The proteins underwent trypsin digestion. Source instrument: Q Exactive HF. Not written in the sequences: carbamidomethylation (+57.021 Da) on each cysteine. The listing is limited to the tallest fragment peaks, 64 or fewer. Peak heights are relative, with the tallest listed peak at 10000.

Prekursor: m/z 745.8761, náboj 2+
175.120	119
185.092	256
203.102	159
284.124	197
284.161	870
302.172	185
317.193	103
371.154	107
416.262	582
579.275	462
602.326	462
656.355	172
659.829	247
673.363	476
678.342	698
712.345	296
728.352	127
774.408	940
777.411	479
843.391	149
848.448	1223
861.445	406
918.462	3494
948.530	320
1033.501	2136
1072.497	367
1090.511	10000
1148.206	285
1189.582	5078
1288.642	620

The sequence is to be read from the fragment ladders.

Precursor record: m/z 745.8761 | charge 2+ | neutral mass 1489.738 Da.

y series, read from the C-terminus, starting from water plus a proton (19.018):
y1 175.120: +156.102 = R
y3 317.193: +142.073 = a gap consistent with A + A
y4 416.262: +99.069 = V
y? 602.326: +186.064 = possibly W, or A + D, or E + G
y? 673.363: +71.037 = A
y? 774.408: +101.045 = T
y? 861.445: +87.037 = S
y? 918.462: +57.017 = G
y? 1033.501: +115.039 = D
y? 1090.511: +57.010 = G
y? 1189.582: +99.071 = V
y? 1288.642: +99.060 = V
Delta (MH+ - last y): 202.10 = a gap consistent with T + T

Stepping through the b ions from the N-terminus, beginning from a proton (1.007):
b2 203.102: +202.095 = possibly A + M, or T + T
b3 302.172: +99.070 = V

Partial sequence: <202.095>VVGDGSTA<186.064>V<142.073>R.

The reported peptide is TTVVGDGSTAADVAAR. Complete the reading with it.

- TT: calculated 202.095, observed 202.095
- AD: calculated 186.064, observed 186.064
- AA: calculated 142.074, observed 142.073
Peptide mass: 1489.737 Da (calculated).

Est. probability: 0.99
Peak annotations: 175.120 (y1), 185.092 (b2-H2O), 203.102 (b2), 284.161 (b3-H2O), 302.172 (b3), 317.193 (y3), 416.262 (y4), 602.326 (y6), 673.363 (y7), 774.408 (y8), 861.445 (y9), 918.462 (y10), 1033.501 (y11), 1072.497 (y12-H2O), 1090.511 (y12), 1189.582 (y13), 1288.642 (y14)
Looks chimeric with: VAPGESVAVVGSSGSGK/2 at m/z 744.39, with 579.275 (y7), 678.342 (y8), 777.411 (y9), 848.448 (y10)